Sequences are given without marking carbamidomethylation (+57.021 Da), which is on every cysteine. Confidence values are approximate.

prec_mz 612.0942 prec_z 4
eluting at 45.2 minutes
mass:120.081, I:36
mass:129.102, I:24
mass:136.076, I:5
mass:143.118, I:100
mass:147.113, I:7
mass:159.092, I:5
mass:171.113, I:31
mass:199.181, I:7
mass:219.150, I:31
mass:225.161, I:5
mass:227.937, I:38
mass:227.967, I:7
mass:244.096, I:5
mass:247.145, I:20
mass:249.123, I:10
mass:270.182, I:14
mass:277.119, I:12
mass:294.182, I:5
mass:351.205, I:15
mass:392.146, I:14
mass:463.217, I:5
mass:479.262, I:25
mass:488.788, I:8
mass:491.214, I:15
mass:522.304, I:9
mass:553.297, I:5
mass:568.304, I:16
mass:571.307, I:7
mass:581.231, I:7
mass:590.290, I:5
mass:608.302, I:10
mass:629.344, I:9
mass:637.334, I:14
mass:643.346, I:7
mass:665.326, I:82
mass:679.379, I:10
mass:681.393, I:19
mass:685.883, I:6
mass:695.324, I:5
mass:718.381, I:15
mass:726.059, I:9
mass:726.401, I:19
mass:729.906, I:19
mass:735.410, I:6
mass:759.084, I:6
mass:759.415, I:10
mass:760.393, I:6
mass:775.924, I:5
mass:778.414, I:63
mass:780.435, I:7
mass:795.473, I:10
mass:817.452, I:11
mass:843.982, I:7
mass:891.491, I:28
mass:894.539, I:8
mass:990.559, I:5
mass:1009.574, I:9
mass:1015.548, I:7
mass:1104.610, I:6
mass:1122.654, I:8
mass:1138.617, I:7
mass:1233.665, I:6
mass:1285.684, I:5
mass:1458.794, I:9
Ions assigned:
143.118: a2
665.326: y7
778.414: y8
120.081: imm. F
219.150: int VF-CO
171.113: b2
891.491: y9
479.262: y5
129.102: y1-H2O
247.145: int VF
729.906: y14++
681.393: int PKENVL
491.214: int VFED
351.205: y3
270.182: b3
392.146: int FED
277.119: int FE
608.302: y6
759.415: y21+++ M+1
249.123: int FE-CO
726.059: y20+++
1458.794: y14
147.113: y1
759.084: y21+++
760.393: b7
1233.665: y12
1104.610: y11
590.290: y6-H2O
244.096: int EN
990.559: y10
294.182: y2
Match: GIVFEDVKVPKENVLIGEGAGFK
Est. probability: 0.99
Could also be: none found
PTMs: none; Molecular formula: C113H181N27O33; Error: +6.6 ppm; Bond coverage: 15 of 22; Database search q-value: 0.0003; Neutral mass: 2444.348 Da; Order not shown by the fragments: G1-I2, F4-V7, K8-V9, P10-K11, G19-A20

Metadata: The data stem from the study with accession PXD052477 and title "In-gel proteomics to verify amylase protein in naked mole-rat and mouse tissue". The study covers Mus musculus and Heterocephalus glaber. Experimental condition: extract: in-gel tryptic digest. The proteins were cleaved with trypsin. Recorded with HCD fragmentation (instrument: Orbitrap Exploris 480).